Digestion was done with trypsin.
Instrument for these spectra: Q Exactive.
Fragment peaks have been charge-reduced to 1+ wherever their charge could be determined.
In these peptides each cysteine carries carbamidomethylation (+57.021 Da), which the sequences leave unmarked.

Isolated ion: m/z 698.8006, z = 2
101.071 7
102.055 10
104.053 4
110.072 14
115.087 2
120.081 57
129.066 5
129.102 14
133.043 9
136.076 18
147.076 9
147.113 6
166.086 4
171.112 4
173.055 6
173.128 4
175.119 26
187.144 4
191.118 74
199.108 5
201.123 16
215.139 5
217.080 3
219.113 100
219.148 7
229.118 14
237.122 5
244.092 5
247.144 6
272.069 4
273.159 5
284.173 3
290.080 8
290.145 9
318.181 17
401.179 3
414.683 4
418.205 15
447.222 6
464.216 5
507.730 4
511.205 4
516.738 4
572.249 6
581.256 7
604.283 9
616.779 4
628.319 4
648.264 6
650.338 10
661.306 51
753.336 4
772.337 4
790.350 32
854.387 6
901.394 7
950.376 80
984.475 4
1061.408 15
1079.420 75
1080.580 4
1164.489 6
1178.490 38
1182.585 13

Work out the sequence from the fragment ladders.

With m/z 698.8006 and charge 2+, the precursor has a neutral mass of 1395.587 Da.

y fragments, read from the C-terminus, starting with one water and one proton (19.018):
y1 175.119: +156.101 = R
y2 290.145: +115.026 = D
y3 418.205: +128.060 = Q
y4 604.283: +186.078 = W
y5 661.306: +57.023 = G
y6 790.350: +129.044 = E
y7 950.376: +160.026 = C(+57.02)
y8 1079.420: +129.044 = E
y9 1178.490: +99.070 = V
The whole peptide (MH+) lies 218.10 above the last y ion, matching possibly A + F

The b-ion series, read from the N-terminus, with a start of 1.007 (one proton):
b2 219.113: +218.106 = possibly A + F
b3 318.181: +99.068 = V
b4 447.222: +129.041 = E

These steps get as far as [218.106 Da]VECEGWQDR, leaving the gaps open.

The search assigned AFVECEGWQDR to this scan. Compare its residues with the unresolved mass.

218.106: AF, 218.106 by calculation
Total: 1395.588 Da calculated, 1395.587 Da from the precursor.

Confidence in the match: 99%
What each peak is: 101.071 Q immonium | 102.055 E immonium | 120.081 F immonium | 133.043 C(cam) immonium | 175.119 y1 | 191.118 a2 | 201.123 int VE-CO | 219.113 b2 | 219.148 int FV-CO | 229.118 int VE | 244.092 int QD | 247.144 int FV | 272.069 int EC-H2O | 290.080 int EC | 290.145 y2 | 318.181 b3 | 401.179 y3-NH3 | 418.205 y3 | 447.222 b4 | 604.283 y4 | 661.306 y5 | 772.337 y6-H2O | 790.350 y6 | 950.376 y7 | 1061.408 y8-H2O | 1079.420 y8 | 1178.490 y9